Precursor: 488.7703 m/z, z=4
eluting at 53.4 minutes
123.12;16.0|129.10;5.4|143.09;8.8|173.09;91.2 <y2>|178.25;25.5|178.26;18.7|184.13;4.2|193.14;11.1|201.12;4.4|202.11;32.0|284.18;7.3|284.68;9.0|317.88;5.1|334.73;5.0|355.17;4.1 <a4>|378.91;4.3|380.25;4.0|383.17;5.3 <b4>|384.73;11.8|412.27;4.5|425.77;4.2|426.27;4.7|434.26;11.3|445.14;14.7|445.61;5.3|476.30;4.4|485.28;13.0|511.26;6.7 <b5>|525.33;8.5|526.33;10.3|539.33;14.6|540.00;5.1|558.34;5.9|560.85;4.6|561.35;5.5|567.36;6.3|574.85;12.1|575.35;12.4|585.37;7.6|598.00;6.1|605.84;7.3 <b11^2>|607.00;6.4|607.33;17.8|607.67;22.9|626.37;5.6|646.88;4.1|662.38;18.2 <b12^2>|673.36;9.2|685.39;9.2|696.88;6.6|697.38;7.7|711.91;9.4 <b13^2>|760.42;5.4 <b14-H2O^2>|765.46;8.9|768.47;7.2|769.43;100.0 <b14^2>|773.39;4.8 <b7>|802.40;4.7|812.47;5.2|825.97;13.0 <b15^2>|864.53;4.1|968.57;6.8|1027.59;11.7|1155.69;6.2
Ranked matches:
1. ASSHKYVPRAILVDLEPG: confident
Modified residues: none; Molecular formula: C88H142N24O26; Calculated mass: 1951.0527 Da; Explained intensity: 36%; Backbone bonds with an ion: 9 of 17; Taxon: Homo sapiens; Residues whose order the peaks leave open: A1-H4, Y6-V7, P8-I11, P17-G18

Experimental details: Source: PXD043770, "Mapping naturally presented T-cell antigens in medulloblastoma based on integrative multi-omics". Derived from Homo sapiens. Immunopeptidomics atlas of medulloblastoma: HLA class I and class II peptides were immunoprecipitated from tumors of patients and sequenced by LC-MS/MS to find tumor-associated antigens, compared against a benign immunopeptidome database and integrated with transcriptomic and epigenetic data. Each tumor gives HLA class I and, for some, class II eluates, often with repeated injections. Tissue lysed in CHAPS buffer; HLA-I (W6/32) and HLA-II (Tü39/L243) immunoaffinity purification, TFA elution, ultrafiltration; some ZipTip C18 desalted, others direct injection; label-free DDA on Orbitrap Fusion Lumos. Sample conditions: material: brain tumor tissue; clinical group: medulloblastoma; extract: HLA class II immunoprecipitation (Tü39 and L243). Digestion enzyme: none used. Instrument and fragmentation method: Orbitrap Fusion Lumos, HCD.